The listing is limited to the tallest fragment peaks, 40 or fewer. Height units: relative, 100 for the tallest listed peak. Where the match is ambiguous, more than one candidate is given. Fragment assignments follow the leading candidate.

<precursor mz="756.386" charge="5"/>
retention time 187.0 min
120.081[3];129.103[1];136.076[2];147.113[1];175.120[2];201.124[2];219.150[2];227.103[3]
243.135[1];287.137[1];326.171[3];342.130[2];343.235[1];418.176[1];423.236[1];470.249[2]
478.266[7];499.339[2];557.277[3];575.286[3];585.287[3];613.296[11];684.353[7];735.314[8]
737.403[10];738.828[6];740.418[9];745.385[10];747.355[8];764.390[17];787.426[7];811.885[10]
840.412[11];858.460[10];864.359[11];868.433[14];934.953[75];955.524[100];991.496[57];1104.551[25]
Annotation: y1 +K 147.113 | y3 +PV 343.235 | y7 787.426 | y8 +A 858.460 | y9 +P 955.524 | y9 2+ 478.266 | b5 585.287 | b6 +V 684.353 | b14 2+ 764.390 | b17 2+ +PED 934.953 | b18 2+ +L 991.496 | b20 2+ +PE 1104.551 | y1-H2O 129.103 | b16-H2O 2+ 868.433 | a2 219.150 | internal-PE 227.103 | internal-SQA 287.137 | internal-VPE 326.171 | internal-PED 342.130 | internal-MSQA 418.176 | internal-PADNSK 613.296 | imm(F) 120.081
Hits:
1. FVSNHVAGEFRPSVPEDLPEVMSQAVPADNSKPVK (0.90)
Mods: none | Molecular formula: C167H261N45O53S | Bonds covered: 11 of 34 | Order not fixed by the main ion series: F1-H5, A7-V14, P15-D17, P19-E20, V21-V26, D29-K32, P33-V34

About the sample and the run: The study's record names Homo sapiens and Toxoplasma gondii RH. Infected human fibroblasts were lysed in cell lysis buffer. Proteins were stacked on a NuPAGE gel and digested in-gel with trypsin. NanoLC-MS/MS used a 200 cm µPAC column, a 360-min gradient and a Q Exactive HF. The digesting enzyme was trypsin. Measured on Q Exactive HF.